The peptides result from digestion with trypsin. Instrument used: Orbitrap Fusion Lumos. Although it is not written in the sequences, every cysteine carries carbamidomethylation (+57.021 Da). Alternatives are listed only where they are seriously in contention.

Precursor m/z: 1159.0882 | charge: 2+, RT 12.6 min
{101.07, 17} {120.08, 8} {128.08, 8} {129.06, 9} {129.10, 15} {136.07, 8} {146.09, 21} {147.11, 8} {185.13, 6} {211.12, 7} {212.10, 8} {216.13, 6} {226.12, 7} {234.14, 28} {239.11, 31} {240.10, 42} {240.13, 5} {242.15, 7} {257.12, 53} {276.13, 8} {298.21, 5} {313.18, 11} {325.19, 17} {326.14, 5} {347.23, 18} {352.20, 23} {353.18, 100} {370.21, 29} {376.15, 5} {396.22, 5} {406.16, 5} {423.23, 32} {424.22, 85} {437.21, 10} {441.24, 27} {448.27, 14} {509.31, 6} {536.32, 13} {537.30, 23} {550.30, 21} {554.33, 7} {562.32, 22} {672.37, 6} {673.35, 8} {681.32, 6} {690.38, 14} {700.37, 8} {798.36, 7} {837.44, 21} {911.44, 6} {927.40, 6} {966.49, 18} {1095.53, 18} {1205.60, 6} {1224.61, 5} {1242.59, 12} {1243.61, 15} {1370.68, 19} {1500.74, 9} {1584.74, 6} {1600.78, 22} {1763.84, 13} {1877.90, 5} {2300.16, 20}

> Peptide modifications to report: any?
No, none to report.

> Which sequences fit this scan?
QQLALYTEKFEEFQNTLSK
Confidence: 0.99
Lower-ranked matches: none

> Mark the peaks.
[(101.07, "a1"), (120.08, "imm. F"), (129.10, "y1-H2O"), (136.07, "imm. Y"), (147.11, "y1"), (185.13, "internal-LA"), (216.13, "y2-H2O"), (234.14, "y2"), (239.11, "b2-H2O"), (240.10, "b2-NH3"), (242.15, "internal-QL"), (257.12, "b2"), (276.13, "internal-FQ"), (298.21, "internal-LAL"), (313.18, "internal-QLA"), (347.23, "y3"), (352.20, "b3-H2O"), (353.18, "b3-NH3"), (370.21, "b3"), (406.16, "internal-FEE"), (423.23, "b4-H2O"), (424.22, "b4-NH3"), (441.24, "b4"), (448.27, "y4"), (536.32, "b5-H2O"), (537.30, "b5-NH3"), (554.33, "b5"), (562.32, "y5"), (672.37, "y6-H2O"), (673.35, "y6-NH3"), (690.38, "y6"), (700.37, "b6-NH3"), (837.44, "y7"), (966.49, "y8"), (1095.53, "y9"), (1205.60, "b10-NH3"), (1242.59, "y10"), (1370.68, "y11"), (1600.78, "y13"), (1763.84, "y14")]

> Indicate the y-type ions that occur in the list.
y1, y2, y3, y4, y5, y6, y7, y8, y9, y10, y11, y13 and y14.

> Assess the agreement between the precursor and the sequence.
The theoretical value, m/z 1159.0892, yields a relative error of -0.8 ppm.

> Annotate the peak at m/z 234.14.
Ion: y2. m/z: 234.14. Corresponds to the last 2 residues (SK), charge 1+.